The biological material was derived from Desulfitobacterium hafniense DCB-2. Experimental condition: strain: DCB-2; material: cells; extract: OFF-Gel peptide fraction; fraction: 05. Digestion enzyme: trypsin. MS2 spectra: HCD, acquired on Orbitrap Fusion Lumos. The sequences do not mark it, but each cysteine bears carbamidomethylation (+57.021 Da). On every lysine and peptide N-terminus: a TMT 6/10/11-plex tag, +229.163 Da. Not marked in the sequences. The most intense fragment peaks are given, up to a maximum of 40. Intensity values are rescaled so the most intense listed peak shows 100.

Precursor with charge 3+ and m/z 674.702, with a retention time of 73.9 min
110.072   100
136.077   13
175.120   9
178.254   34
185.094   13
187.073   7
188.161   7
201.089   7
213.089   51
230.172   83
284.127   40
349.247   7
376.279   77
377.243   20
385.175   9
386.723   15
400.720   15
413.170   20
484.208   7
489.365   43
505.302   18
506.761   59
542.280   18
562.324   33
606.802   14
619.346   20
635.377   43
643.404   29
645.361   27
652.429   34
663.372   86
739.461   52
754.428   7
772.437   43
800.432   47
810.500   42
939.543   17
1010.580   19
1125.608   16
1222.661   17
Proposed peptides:
  FQGTHPDAEASYIK (99%)
Modified residues: only the fixed ones
Chemical formula: C86[13C]8H142N20[15N]2O27
Matched intensity: 89%
Backbone bonds with an ion: 13 of 13
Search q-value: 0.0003
Source protein: Transcriptional regulator, MerR family (Dhaf_2144, B8FS40)
Taxon: Desulfitobacterium hafniense
Measured neutral mass: 2021.084 Da
Interpreted peaks: 110.072: imm. H, 136.077: imm. Y, 185.094: internal-PD-CO, 187.073: internal-DA, 201.089: internal-AE, 213.089: internal-PD, 230.172: cleaved tag, 284.127: internal-PDA, 349.247: a1+, 376.279: y1+, 377.243: b1+, 400.720: b5++, 413.170: internal-PDAE, 484.208: internal-PDAEA, 489.365: y2+, 505.302: b2+, 506.761: b7++, 542.280: b8++, 562.324: b3+, 606.802: b9++, 635.377: a4+, 645.361: b4-H2O+, 652.429: y3+, 663.372: b4+, 739.461: y4+, 772.437: a5+, 800.432: b5+, 810.500: y5+, 939.543: y6+, 1010.580: y7+, 1125.608: y8+, 1222.661: y9+